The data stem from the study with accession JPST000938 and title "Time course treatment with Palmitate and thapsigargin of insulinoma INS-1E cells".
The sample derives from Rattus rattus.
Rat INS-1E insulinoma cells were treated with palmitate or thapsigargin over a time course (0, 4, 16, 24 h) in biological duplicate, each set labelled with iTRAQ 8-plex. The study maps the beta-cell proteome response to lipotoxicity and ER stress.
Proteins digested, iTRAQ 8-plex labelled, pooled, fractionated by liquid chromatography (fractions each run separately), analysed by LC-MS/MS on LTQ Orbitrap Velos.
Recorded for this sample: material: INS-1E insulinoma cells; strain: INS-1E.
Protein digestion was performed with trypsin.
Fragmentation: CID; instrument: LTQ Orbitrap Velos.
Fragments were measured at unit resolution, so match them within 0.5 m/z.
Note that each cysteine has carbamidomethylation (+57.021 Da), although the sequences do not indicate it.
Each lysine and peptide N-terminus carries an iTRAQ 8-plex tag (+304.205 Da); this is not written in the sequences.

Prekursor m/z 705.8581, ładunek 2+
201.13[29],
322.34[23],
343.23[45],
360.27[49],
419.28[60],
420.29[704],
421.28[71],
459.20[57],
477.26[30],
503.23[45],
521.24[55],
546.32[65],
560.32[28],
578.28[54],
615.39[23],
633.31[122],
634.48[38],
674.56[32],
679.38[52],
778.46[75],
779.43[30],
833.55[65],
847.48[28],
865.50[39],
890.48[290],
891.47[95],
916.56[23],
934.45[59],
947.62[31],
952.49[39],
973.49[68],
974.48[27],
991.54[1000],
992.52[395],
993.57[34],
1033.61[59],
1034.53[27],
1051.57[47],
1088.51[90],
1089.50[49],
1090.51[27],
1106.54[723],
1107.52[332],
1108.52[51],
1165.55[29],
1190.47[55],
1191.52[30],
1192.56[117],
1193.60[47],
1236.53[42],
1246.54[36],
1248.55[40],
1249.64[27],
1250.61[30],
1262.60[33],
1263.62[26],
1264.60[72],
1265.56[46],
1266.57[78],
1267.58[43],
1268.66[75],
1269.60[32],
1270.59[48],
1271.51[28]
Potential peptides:
* DTGEASSVGGAR [0.99]
Modifications: only the fixed ones
Chemical formula: C49[13C]7H95N18[15N]O23
Precursor error: -2.6 ppm
Explained intensity: 61%
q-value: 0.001
Protein: BMS1 ribosome biogenesis factor (Bms1, A0A096MJ94)
Protein positions: 541-552
Precursor neutral mass: 1409.702 Da
Order taken from the database: E4-A5
Fragment matches:
* 360.27 = y4
* 459.20 = y5
* 546.32 = y6
* 633.31 = y7
* 833.55 = y9
* 890.48 = y10
* 991.54 = y11
* 420.29 = b1
* 521.24 = b2
* 578.28 = b3
* 778.46 = b5
* 865.50 = b6
* 952.49 = b7
* 1051.57 = b8
* 1165.55 = b10
* 1236.53 = b11
* 343.23 = y4-NH3
* 615.39 = y7-H2O
* 973.49 = y11-H2O
* 503.23 = b2-H2O
* 560.32 = b3-H2O
* 847.48 = b6-H2O
* 934.45 = b7-H2O
* 1033.61 = b8-H2O
* 679.38 = a4
* 421.28 = b1 isotope
* 634.48 = y7 isotope
* 779.43 = b5 isotope
* 891.47 = y10 isotope
* 992.52 = y11 isotope
* 1034.53 = b8-H2O isotope